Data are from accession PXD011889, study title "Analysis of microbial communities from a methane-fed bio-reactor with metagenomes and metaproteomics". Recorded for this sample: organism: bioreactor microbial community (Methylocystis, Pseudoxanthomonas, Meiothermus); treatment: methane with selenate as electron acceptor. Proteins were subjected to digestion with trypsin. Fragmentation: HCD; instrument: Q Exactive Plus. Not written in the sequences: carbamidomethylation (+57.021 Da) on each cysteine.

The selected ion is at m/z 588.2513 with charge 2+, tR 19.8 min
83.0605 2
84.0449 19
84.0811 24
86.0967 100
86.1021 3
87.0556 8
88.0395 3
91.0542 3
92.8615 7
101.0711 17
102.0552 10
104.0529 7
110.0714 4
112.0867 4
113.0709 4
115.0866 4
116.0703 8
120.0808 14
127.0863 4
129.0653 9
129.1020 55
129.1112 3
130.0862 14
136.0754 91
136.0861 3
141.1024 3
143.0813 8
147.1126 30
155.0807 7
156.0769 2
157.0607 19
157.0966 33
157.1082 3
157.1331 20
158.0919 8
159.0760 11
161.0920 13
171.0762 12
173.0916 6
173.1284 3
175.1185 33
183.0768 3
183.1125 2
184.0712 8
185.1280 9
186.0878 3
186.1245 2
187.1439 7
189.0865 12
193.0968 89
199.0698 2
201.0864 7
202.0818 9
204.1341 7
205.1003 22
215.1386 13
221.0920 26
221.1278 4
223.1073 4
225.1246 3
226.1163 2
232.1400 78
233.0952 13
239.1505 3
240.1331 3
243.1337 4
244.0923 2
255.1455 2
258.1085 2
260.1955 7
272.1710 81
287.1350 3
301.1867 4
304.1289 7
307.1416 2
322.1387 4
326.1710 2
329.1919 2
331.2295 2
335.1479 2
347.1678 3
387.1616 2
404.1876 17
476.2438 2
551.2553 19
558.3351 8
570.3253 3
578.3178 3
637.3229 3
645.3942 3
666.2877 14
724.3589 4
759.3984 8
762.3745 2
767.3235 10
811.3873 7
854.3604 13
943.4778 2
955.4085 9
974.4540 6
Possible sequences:
- GYTSTDFGN[Deamidated]GR | 70%
- GYSTTDFGN[Deamidated]GR | 5%
These differ by one swap of neighbours.
Measured neutral mass: 1174.488 Da
Assignments (top candidate): 88.0395 (imm D); 112.0867 (imm R-NH3); 120.0808 (imm F); 136.0754 (imm Y); 157.1082 (y1-H2O); 158.0919 (y1-NH3); 175.1185 (y1); 193.0968 (a2); 221.0920 (b2); 232.1400 (y2); 304.1289 (b3-H2O); 322.1387 (b3); 347.1678 (y3); 387.1616 (y4-NH3); 404.1876 (y4); 551.2553 (y5); 666.2877 (y6); 767.3235 (y7); 854.3604 (y8); 955.4085 (y9)